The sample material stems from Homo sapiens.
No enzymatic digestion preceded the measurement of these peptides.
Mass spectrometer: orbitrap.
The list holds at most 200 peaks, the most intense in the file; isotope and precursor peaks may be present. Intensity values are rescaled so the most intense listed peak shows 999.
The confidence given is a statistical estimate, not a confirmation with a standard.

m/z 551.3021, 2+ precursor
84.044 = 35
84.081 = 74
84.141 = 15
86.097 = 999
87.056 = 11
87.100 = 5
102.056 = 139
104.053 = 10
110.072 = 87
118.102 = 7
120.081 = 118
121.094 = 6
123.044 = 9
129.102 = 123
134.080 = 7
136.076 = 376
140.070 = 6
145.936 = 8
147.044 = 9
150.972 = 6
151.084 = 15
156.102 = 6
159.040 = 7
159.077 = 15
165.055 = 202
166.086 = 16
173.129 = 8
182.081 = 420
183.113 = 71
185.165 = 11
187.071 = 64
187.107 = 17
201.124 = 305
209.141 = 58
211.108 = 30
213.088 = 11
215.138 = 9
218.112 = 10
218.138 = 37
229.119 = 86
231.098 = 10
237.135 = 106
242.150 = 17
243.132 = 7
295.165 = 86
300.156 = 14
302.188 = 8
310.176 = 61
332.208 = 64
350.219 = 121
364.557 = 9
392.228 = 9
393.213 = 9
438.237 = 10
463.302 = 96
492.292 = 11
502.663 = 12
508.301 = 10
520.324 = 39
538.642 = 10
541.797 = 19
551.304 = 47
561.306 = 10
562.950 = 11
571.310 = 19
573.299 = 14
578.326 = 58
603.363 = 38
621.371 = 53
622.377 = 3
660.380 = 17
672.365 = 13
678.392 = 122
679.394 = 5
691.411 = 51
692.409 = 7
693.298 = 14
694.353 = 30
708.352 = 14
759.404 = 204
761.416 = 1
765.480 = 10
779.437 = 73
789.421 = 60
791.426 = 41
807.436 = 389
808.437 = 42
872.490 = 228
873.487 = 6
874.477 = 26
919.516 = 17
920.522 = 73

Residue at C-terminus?
Tyrosine, i.e. Y.

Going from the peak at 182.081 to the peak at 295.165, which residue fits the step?
Between the peaks lies a gap of 113.084, matching leucine or isoleucine (L/I), for which the residue mass is 113.084.

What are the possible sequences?
- HVILGTGELY: 0.99

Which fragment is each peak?
L/I immonium 86.097
y1 182.081
b8 807.436
Y immonium 136.076
E immonium 102.056
b7 678.392
b3 350.219
b2 237.135
b4 463.302
H immonium 110.072
y2 295.165
a8 779.437
b9 920.522
internal-GE 187.071
b3-H2O 332.208
b8-H2O 789.421
a2 209.141
b6 621.371
prec^2+ 551.304
b8 iso1 808.437
b5 520.324
b6-H2O 603.363
E-H2O immonium 84.044
b7-H2O 660.380
internal-GT 159.077
internal-GEL 300.156
internal-EL-CO 215.138
b6-H2O^2+ 302.188
internal-EL 243.132
L/I immonium iso1 87.100
b7 iso1 679.394
b6 iso1 622.377

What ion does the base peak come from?
The identity of the m/z 86.097 peak is L/I immonium: the immonium ion of leucine or isoleucine.

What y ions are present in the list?
y1 and y2.